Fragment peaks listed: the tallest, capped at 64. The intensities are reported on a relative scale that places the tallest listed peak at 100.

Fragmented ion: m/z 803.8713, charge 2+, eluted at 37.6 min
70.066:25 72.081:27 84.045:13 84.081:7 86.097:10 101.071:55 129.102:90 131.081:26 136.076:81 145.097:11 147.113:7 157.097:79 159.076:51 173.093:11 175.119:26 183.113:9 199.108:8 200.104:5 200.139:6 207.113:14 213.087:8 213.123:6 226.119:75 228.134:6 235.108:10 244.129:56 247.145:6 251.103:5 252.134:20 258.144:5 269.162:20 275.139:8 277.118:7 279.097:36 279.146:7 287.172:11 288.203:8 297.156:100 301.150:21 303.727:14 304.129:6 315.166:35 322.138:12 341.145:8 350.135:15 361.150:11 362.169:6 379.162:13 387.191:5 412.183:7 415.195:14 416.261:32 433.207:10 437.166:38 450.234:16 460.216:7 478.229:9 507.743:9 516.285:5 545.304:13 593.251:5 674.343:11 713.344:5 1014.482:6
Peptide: GVSAYDPDQEEGAIR (firm, 99%)
Calculated mass: 1605.7271 Da
Precursor mass error: +0.6 ppm
Matched intensity: 80%
Protein match: RNA methyltransferase (FTRO_0060450, A0A3F3HFX0)
Residues: 189-203
Taxon: Fructobacillus tropaeoli
Order taken from the database: G1-V2, P7-Q9, G12-A13
Interpreted peaks: 70.066: immonium P | 72.081: immonium V | 84.045: immonium E-18 | 86.097: immonium L/I | 101.071: immonium Q | 129.102: a2 | 131.081: internal-SA-28 | 136.076: immonium Y | 157.097: b2 | 159.076: internal-SA | 175.119: y1 | 207.113: internal-AY-28 | 213.087: internal-DP | 226.119: b3-18 | 235.108: internal-AY | 244.129: b3 | 251.103: internal-YD-28 | 258.144: internal-VSA | 279.097: internal-YD | 287.172: a4 | 288.203: y2 | 297.156: b4-18 | 304.129: internal-SAY-18 | 315.166: b4 | 322.138: internal-SAY | 341.145: internal-PDQ | 350.135: internal-AYD | 416.261: y4 | 437.166: internal-SAYD | 450.234: a5 | 460.216: b5-18 | 478.229: b5 | 507.743: y9^2 | 545.304: y5 | 593.251: b6 | 674.343: y6 | 1014.482: y9

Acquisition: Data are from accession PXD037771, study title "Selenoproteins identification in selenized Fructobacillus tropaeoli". Taxon: Fructobacillus tropaeoli. Sample conditions: strain: CRL 2034; material: cell-free extract; medium: MRSf; time: 24 h growth; extract: size-exclusion chromatography selenium peak fraction, trypsin digest. The proteins had been digested by trypsin. Mass spectrometer: Q Exactive HF. Fragmentation method: HCD.